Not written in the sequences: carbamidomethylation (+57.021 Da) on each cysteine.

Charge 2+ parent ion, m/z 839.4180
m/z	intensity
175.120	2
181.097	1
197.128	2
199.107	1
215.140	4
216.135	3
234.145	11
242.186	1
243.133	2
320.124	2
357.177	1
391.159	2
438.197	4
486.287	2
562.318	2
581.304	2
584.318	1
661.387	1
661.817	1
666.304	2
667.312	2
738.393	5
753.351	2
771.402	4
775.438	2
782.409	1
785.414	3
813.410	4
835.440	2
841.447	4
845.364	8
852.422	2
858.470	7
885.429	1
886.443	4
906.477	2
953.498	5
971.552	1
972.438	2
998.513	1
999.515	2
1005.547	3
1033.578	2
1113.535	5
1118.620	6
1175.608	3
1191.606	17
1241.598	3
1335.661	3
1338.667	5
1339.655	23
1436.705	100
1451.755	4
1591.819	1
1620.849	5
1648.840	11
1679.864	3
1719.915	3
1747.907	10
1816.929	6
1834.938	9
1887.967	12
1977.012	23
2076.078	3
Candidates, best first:
- ELPPQDIDWFYVR	good
Mods: none | Formula: C80H112N18O22 | Calculated monoisotopic mass: 1676.8199 Da | Source protein: 40S ribosomal protein S19 (BJF96_g7062, A0A2J8BY13) | Position in protein: 45-57 | Species: Verticillium dahliae | Measured neutral mass: 1676.821 Da
Assigned peaks:
175.120  y1
584.318  y4
885.429  y6
998.513  y7
1113.535  y8
1338.667  y10
243.133  b2
1241.598  b10
215.140  a2

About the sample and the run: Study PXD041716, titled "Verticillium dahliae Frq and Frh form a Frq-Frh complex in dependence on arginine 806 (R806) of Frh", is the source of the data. organism=Verticillium dahliae JR2. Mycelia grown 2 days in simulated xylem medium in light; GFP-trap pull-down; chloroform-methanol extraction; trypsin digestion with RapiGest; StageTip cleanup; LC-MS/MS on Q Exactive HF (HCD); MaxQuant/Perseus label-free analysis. Recorded for this sample: strain: JR2; material: mycelium; medium: simulated xylem medium; time: 2 days; extract: GFP pull-down eluate. Digestion: trypsin. Recorded on Q Exactive HF. Processing: isotope clusters collapsed and converted to charge 1; other peaks left as measured.